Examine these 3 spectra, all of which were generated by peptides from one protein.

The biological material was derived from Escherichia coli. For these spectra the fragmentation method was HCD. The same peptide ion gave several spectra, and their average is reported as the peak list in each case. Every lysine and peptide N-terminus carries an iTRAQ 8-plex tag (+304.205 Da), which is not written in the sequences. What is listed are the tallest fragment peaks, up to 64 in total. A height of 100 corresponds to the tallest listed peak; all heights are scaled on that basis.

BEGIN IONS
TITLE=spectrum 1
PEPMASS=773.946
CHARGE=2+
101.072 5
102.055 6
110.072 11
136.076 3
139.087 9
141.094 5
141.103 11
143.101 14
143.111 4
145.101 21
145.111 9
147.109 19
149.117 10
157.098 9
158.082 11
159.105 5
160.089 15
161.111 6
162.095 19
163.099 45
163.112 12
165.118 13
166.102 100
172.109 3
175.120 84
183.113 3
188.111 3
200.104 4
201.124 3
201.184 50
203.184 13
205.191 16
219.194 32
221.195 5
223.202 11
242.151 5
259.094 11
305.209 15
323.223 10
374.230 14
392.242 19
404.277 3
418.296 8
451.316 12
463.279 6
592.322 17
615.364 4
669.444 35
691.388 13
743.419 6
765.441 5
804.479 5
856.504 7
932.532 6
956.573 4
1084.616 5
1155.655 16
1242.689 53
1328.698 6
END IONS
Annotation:
175.12 y1
392.24 b1
592.32 b3
1155.66 y10
305.21 cleaved tag
691.39 b4
856.50 y7
932.53 b6
463.28 b2
102.06 imm E
743.42 y6
1084.62 y9
101.07 imm Q
804.48 b5
765.44 p-NH3++
615.36 y5
Leading candidate: SAEVIQIQAQR (0.99)

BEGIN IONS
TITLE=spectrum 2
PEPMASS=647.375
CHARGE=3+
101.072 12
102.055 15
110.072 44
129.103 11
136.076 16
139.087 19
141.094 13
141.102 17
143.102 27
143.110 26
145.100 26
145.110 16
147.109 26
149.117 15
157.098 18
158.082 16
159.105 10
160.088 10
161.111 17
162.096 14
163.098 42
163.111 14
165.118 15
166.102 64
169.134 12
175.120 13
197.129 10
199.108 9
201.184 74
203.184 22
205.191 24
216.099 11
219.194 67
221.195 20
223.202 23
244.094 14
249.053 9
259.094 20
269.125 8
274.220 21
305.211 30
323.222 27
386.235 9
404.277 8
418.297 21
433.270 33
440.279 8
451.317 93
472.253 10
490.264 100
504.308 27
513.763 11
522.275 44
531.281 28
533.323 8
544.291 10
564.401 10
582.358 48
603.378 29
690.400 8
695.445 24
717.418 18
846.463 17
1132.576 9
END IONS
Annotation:
451.32 y1
582.36 y2
433.27 b1
305.21 cleaved tag
603.38 b3
504.31 b2
695.45 y3
717.42 b4
846.46 b5
102.06 imm E
101.07 imm Q
1132.58 b8
Leading candidate: QAVNENTALLMK (0.99)

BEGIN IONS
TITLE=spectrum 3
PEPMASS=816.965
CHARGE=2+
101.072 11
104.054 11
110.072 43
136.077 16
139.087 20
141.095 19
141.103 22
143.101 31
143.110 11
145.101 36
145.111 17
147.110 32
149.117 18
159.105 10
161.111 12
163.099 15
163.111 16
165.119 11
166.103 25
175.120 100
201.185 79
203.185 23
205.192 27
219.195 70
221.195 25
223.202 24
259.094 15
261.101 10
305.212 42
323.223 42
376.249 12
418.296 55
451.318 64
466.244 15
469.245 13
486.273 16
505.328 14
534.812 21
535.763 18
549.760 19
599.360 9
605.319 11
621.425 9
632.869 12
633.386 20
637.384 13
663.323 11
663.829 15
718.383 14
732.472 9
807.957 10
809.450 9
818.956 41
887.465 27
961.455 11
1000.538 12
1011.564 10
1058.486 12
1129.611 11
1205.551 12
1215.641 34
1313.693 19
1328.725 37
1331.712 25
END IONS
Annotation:
175.12 y1
418.30 b1
305.21 cleaved tag
1215.64 y12
887.47 y9
633.39 b3
486.27 y4
505.33 b2
469.25 y4-NH3
1000.54 y10
1129.61 b9-H2O
101.07 imm Q
807.96 p-H2O++
599.36 y5
Leading candidate: LSQIGSGSLPVDR (0.99)

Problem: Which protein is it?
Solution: L-seryl-tRNA(Sec) selenium transferase (selA, P0A821).

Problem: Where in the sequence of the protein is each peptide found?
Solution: QAVNENTALLMK (213-224), SAEVIQIQAQR (360-370), LSQIGSGSLPVDR (391-403).

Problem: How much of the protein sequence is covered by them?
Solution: Coverage: 36 of 463 residues, 8%.